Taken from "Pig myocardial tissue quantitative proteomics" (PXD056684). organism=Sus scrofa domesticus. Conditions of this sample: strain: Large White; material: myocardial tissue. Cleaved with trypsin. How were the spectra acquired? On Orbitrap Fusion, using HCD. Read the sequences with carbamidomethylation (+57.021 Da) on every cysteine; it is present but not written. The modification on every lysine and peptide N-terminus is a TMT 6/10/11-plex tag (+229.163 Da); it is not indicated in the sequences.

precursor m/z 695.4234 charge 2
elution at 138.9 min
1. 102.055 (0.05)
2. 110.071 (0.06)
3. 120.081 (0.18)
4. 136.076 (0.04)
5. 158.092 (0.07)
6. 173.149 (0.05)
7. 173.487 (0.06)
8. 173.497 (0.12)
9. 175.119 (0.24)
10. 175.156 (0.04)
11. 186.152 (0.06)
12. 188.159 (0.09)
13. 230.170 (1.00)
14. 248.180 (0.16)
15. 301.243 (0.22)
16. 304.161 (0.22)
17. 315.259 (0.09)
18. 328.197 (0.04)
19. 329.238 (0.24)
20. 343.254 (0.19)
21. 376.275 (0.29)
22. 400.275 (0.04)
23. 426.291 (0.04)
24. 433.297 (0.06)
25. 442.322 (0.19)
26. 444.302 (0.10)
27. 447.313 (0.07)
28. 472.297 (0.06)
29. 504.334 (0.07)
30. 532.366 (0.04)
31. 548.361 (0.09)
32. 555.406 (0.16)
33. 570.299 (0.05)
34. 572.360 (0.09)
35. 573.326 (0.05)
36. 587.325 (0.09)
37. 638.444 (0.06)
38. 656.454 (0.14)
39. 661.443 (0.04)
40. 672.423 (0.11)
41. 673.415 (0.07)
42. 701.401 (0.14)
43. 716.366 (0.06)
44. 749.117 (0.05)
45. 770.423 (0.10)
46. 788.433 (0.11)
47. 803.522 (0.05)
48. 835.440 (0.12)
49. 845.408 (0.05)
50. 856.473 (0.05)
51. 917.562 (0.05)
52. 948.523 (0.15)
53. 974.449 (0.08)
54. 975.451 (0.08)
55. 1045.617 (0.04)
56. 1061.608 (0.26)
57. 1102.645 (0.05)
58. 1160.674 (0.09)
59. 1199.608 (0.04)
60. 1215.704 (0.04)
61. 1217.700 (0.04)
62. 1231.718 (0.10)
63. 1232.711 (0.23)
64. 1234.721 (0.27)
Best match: VLITFNQGLR
Assignment confidence: confident, 99%
Calculated monoisotopic mass: 1388.8343 Da; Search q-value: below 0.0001
Assigned peaks: 120.081 immonium F, 158.092 y1-17, 175.119 y1, 230.170 cleaved tag, 301.243 a1, 328.197 y3-17, 329.238 b1, 442.322 b2, 555.406 b3, 570.299 y5-17, 587.325 y5, 638.444 b4-18, 656.454 b4, 803.522 b5, 835.440 y7, 917.562 b6, 948.523 y8, 1045.617 b7, 1061.608 y9, 1102.645 b8